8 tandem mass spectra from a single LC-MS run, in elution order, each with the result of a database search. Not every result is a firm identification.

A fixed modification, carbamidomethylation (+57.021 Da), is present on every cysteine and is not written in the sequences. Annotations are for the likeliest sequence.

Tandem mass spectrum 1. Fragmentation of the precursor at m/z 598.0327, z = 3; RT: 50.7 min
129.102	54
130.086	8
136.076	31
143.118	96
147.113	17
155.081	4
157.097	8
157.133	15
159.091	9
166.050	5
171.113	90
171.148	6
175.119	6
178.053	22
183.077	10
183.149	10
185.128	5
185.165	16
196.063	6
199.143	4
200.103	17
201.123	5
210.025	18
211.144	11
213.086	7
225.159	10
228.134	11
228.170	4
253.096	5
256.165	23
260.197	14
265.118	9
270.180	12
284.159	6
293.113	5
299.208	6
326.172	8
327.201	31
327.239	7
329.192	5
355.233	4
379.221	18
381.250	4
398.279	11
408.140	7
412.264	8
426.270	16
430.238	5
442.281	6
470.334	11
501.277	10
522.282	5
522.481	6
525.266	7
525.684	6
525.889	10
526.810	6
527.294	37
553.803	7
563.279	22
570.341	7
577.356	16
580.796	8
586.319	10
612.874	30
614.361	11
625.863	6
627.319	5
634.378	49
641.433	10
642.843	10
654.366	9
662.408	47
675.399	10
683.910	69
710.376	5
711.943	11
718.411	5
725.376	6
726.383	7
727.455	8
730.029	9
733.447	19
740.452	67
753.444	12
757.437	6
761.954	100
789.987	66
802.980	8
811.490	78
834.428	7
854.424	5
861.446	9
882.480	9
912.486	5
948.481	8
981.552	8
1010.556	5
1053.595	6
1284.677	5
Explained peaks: 147.113 (y1); 260.197 (y2); 470.334 (y4); 641.433 (y5); 634.378 (y12^2+); 683.910 (y13^2+); 733.447 (y14^2+); 761.954 (y15^2+); 811.490 (y16^2+); 171.113 (b2); 270.180 (b3); 327.201 (b4); 426.270 (b5); 129.102 (y1-18); 130.086 (y1-17); 625.863 (y12-17^2+); 675.399 (y13-17^2+); 753.444 (y15-17^2+); 802.980 (y16-17^2+); 143.118 (a2); 299.208 (a4); 398.279 (a5); 157.097 (int(VG)); 171.148 (int(VV-28)); 183.149 (int(PI-28)); 199.143 (int(VV)); 211.144 (int(PI)); 228.134 (int(VAG)); 256.165 (int(VVG)); 355.233 (int(VVGV))
Proposed sequence: AVVGVVAGGGRIDK(+43.01)PILK
Confidence: 0.85
Next best: other [0.15]
Explained intensity: 50%; Order not shown by the fragments: A1-V2, A7-D13, P15-I16

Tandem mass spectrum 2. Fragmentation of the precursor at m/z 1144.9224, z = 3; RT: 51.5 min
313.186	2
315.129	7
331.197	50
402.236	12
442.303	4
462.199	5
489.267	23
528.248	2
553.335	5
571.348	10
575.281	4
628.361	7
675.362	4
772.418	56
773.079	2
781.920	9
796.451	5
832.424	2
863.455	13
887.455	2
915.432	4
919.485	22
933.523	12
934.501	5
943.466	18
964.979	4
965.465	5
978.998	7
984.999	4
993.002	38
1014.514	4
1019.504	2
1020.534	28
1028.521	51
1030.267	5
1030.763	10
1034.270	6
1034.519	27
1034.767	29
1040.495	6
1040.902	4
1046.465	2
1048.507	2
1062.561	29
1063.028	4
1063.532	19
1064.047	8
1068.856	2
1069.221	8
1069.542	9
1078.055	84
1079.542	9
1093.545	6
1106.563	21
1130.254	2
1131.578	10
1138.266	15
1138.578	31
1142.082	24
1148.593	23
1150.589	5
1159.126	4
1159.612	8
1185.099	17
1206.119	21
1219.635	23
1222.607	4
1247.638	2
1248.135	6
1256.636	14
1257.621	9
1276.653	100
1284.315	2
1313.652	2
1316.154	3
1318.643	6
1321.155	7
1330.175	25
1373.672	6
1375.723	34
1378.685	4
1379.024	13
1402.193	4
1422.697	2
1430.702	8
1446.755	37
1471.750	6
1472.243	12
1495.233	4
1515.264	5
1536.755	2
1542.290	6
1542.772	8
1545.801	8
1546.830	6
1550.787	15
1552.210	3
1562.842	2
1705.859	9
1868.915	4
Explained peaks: 331.197 (y3); 402.236 (y4); 489.267 (y5); 675.362 (y7); 772.418 (y8); 919.485 (y9); 1020.534 (y10); 1148.593 (y11); 1219.635 (y12); 1276.653 (y13); 1375.723 (y14); 1446.755 (y15); 1705.859 (y17); 1868.915 (y18); 1185.099 (y22^2+); 1402.193 (y26^2+); 1430.702 (y27^2+); 1495.233 (y28^2+); 442.303 (b4); 571.348 (b5); 628.361 (b6); 796.451 (b8); 933.523 (b9); 1062.561 (b10); 1159.612 (b11); 1562.842 (b14); 781.920 (b14^2+); 863.455 (b15^2+); 943.466 (b16^2+); 993.002 (b17^2+); 1028.521 (b18^2+); 1078.055 (b19^2+); 1106.563 (b20^2+); 1142.082 (b21^2+); 1206.119 (b22^2+); 1256.636 (b23^2+); 1330.175 (b24^2+); 1378.685 (b25^2+); 1471.750 (b27^2+); 1515.264 (b28^2+); 1550.787 (b29^2+); 313.186 (y3-18); 1131.578 (y11-17); 1063.532 (y20-18^2+); 553.335 (b5-18); 1019.504 (b18-18^2+); 1069.542 (b19-17^2+); 1247.638 (b23-18^2+); 1248.135 (b23-17^2+); 1321.155 (b24-18^2+); 1542.290 (b29-17^2+); 1138.266 (precursor-18^3+); 1138.578 (precursor-17^3+); 1472.243 (b27^2+ iso1)
Proposed sequence: LLSKEGPAHEPKFQYCVAVGAQTFPSVSAPSK isolated at M+2
Confidence: 0.99
Explained intensity: 79%; Order not shown by the fragments: L1-K4, P7-A8, K12-Q14, S26-V27, P30-K32

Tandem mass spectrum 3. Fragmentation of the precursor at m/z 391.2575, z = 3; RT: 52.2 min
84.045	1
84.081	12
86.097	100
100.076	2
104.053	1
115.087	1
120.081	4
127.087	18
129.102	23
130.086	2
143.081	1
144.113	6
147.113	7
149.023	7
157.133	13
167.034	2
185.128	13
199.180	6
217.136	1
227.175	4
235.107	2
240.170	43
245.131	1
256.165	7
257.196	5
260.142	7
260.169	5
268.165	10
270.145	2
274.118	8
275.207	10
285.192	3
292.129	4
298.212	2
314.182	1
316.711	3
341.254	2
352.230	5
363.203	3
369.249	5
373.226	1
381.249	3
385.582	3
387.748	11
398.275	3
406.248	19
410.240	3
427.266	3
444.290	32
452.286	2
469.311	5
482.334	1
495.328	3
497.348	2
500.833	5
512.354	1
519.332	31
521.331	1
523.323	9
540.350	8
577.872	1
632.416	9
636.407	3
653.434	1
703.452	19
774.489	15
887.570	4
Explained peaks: 147.113 (y1); 275.207 (y2); 406.248 (y3); 519.332 (y4); 260.169 (y4^2+); 632.416 (y5); 316.711 (y5^2+); 703.452 (y6); 352.230 (y6^2+); 774.489 (y7); 387.748 (y7^2+); 887.570 (y8); 444.290 (y8^2+); 500.833 (y9^2+); 285.192 (b2); 398.275 (b3); 469.311 (b4); 540.350 (b5); 653.434 (b6); 129.102 (y1-18); 130.086 (y1-17); 268.165 (b2-17); 381.249 (b3-17); 452.286 (b4-17); 523.323 (b5-17); 636.407 (b6-17); 144.113 (a1); 257.196 (a2); 512.354 (a5); 385.582 (precursor-17^3+); 115.087 (int(AA-28)); 143.081 (int(AA)); 157.133 (int(LA-28)); 185.128 (int(LA)); 199.180 (int(IL-28)); 217.136 (int(IM-28)); 227.175 (int(IL)); 245.131 (int(IM)); 256.165 (int(LAA)); 260.142 (int(MK)); 298.212 (int(ILA)); 369.249 (int(ILAA)); 373.226 (int(IMK)); 84.081 (imm. K-17); 86.097 (imm. L/I); 104.053 (imm. M)
Proposed sequence: (+43.01)-KILAAIIMKK
Confidence: 0.85
Next best: other [0.15]
Explained intensity: 80%; Order not shown by the fragments: none

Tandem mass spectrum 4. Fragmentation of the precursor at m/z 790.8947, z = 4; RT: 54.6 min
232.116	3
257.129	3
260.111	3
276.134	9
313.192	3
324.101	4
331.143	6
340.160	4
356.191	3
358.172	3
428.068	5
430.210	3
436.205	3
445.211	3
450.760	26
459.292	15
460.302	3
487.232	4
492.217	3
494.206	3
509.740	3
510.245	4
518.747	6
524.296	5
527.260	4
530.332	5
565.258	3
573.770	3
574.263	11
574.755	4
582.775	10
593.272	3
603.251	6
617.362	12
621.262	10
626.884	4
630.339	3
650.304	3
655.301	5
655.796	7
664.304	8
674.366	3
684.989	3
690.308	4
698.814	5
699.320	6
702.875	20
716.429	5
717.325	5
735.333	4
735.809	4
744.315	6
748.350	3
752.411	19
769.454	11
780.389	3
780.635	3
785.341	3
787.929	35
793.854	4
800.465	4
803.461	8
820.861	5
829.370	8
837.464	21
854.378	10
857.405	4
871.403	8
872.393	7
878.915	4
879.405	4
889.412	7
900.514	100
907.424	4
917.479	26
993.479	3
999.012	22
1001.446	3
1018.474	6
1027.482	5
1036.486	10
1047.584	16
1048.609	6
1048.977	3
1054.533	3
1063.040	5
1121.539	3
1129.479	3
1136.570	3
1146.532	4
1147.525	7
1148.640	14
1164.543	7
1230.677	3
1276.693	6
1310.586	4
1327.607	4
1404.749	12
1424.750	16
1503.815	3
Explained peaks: 459.292 (y4); 530.332 (y5); 617.362 (y6); 716.429 (y7); 803.461 (y8); 900.514 (y9); 450.760 (y9^2+); 1047.584 (y10); 524.296 (y10^2+); 1148.640 (y11); 1276.693 (y12); 674.366 (y13^2+); 1404.749 (y14); 702.875 (y14^2+); 1503.815 (y15); 752.411 (y15^2+); 787.929 (y16^2+); 837.464 (y17^2+); 917.479 (y18^2+); 999.012 (y19^2+); 1063.040 (y20^2+); 1136.570 (y21^2+); 492.217 (b5); 621.262 (b6); 889.412 (b8); 445.211 (b8^2+); 1036.486 (b9); 518.747 (b9^2+); 1164.543 (b10); 582.775 (b10^2+); 1327.607 (b11); 664.304 (b11^2+); 744.315 (b12^2+); 793.854 (b13^2+); 829.370 (b14^2+); 878.915 (b15^2+); 907.424 (b16^2+); 630.339 (y12-17^2+); 1054.533 (y20-17^2+); 603.251 (b6-18); 871.403 (b8-18); 872.393 (b8-17); 436.205 (b8-18^2+); 1018.474 (b9-18); 509.740 (b9-18^2+); 1146.532 (b10-18); 1147.525 (b10-17); 573.770 (b10-18^2+); 574.263 (b10-17^2+); 1310.586 (b11-17); 655.301 (b11-18^2+); 655.796 (b11-17^2+); 735.809 (b12-17^2+); 785.341 (b13-17^2+); 820.861 (b14-17^2+); 1048.977 (b19-17^2+); 276.134 (int(FQ)); 324.101 (int(YC)); 331.143 (int(CVA)); 356.191 (int(VGAQ)); 358.172 (int(GAQT)); 430.210 (int(CVAV)); 494.206 (int(YCVA))
Proposed sequence: EGPAHEPK(+43.01)FQYCVAVGAQTFPSVSAPSKK
Confidence: 0.90
Explained intensity: 79%; Order not shown by the fragments: E1-H5, P7-K8, P26-K29

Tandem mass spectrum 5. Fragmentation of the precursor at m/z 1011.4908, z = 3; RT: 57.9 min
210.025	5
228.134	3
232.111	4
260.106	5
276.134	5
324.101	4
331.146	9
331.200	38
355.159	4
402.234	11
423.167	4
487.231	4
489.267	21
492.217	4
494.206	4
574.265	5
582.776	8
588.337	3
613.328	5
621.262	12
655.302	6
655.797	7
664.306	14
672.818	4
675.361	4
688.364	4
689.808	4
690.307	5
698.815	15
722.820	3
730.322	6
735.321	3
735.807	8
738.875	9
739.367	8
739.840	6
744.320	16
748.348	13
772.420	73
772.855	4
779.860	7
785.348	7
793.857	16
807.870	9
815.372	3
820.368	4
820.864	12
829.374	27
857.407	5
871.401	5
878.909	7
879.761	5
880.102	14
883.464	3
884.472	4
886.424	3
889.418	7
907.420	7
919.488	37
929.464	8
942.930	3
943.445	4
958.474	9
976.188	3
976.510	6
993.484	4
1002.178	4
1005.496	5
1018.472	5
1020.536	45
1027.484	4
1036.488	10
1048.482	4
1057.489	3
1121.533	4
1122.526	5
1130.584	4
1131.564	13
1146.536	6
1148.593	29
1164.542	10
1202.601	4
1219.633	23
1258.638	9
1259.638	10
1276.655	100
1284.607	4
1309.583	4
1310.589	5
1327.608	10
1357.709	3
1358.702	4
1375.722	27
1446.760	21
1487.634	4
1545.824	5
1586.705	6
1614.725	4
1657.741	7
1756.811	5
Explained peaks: 331.200 (y3); 402.234 (y4); 489.267 (y5); 588.337 (y6); 675.361 (y7); 772.420 (y8); 919.488 (y9); 1020.536 (y10); 1148.593 (y11); 1219.633 (y12); 1276.655 (y13); 1375.722 (y14); 688.364 (y14^2+); 1446.760 (y15); 1545.824 (y16); 355.159 (b4); 492.217 (b5); 621.262 (b6); 889.418 (b8); 1036.488 (b9); 1164.542 (b10); 582.776 (b10^2+); 1327.608 (b11); 664.306 (b11^2+); 1487.634 (b12); 744.320 (b12^2+); 1586.705 (b13); 793.857 (b13^2+); 1657.741 (b14); 829.374 (b14^2+); 1756.811 (b15); 878.909 (b15^2+); 907.420 (b16^2+); 942.930 (b17^2+); 1057.489 (b19^2+); 1130.584 (y11-18); 1131.564 (y11-17); 1202.601 (y12-17); 1258.638 (y13-18); 1357.709 (y14-18); 1358.702 (y14-17); 871.401 (b8-18); 1018.472 (b9-18); 1146.536 (b10-18); 574.265 (b10-17^2+); 1310.589 (b11-17); 655.302 (b11-18^2+); 655.797 (b11-17^2+); 735.321 (b12-18^2+); 735.807 (b12-17^2+); 785.348 (b13-17^2+); 820.368 (b14-18^2+); 820.864 (b14-17^2+); 1048.482 (b19-18^2+); 1005.496 (precursor-18^3+); 228.134 (int(AVG)); 232.111 (int(CV-28)); 260.106 (int(CV)); 276.134 (int(FQ)); 324.101 (int(YC)); 331.146 (int(CVA)); 423.167 (int(YCV)); 494.206 (int(YCVA)); 1259.638 (y13-18 iso1)
Proposed sequence: EGPAHEPK(+43.01)FQYCVAVGAQTFPSVSAPSK
Confidence: 0.90
Explained intensity: 79%; Order not shown by the fragments: E1-A4, P7-K8, P26-K28

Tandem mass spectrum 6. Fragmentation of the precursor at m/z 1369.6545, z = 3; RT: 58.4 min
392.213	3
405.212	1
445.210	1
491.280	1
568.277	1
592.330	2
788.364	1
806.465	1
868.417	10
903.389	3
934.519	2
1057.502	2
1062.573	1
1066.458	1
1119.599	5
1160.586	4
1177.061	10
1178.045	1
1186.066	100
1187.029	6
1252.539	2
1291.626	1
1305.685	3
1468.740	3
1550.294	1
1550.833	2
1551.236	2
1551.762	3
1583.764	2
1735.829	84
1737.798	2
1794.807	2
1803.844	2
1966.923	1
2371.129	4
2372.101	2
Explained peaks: 1735.829 (y32^2+); 2371.129 (b20); 1186.066 (b20^2+); 1737.798 (b14-18); 1177.061 (b20-18^2+)
Proposed sequence: INQDYIRTFCSQQTETSGQIQGVAVTSSADVEVTNEK isolated at M+3
Confidence: 0.25
Next best: VM(+15.99)LVGESGVGKSTLAGTFGGLQGDSAHEPENPEDTYERR [0.10]; IN(+0.98)QDYIRTFCSQQTETSGQIQGVAVTSSADVEVTNEK isolated at M+2 [0.05]; INQDYIRTFCSQQTETSGQIQGVAVTSSADVEVTN(+0.98)EK isolated at M+2 [0.05]; other [0.55]

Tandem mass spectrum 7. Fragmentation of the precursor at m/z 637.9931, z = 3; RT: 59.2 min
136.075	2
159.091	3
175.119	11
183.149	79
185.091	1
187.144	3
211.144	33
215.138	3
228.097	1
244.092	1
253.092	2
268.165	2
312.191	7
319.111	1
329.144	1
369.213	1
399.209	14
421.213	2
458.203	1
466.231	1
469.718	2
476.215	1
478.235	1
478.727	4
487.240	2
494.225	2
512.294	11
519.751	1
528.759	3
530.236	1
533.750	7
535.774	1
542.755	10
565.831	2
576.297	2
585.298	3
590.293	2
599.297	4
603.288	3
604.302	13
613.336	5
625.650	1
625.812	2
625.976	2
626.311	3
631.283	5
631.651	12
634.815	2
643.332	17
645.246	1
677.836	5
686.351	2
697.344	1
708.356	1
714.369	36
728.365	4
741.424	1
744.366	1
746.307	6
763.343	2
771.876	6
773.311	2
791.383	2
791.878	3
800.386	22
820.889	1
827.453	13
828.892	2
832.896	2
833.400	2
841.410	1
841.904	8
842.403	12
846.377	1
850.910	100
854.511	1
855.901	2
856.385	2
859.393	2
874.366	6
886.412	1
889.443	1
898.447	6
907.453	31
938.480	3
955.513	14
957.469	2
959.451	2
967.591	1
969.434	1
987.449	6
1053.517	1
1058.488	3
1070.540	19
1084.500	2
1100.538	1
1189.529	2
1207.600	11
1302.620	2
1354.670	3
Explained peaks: no ion series assigned
Proposed sequence: none found

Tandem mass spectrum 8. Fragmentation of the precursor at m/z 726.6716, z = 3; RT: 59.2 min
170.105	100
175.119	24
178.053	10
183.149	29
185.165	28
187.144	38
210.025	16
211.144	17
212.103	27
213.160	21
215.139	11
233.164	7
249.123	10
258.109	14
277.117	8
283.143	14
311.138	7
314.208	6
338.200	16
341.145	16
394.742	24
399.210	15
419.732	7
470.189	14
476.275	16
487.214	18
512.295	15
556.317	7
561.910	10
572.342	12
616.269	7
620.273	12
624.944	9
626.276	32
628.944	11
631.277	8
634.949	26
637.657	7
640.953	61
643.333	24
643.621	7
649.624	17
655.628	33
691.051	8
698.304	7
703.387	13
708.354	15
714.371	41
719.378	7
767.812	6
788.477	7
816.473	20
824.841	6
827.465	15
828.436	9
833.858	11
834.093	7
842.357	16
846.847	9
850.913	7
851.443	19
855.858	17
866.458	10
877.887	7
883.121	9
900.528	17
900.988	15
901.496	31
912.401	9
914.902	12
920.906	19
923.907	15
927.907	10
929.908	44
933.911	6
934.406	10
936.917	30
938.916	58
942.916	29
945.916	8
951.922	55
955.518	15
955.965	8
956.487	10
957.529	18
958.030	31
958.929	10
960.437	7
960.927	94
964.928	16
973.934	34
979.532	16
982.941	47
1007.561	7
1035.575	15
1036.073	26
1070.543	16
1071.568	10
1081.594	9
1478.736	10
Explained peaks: no ion series assigned
Proposed sequence: unidentified

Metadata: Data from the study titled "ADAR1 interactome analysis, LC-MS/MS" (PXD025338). The sample originates from Homo sapiens. Sample conditions: strain: HEK-293T; material: cells. The proteins underwent trypsin digestion. MS2 spectra: HCD, acquired on Q Exactive.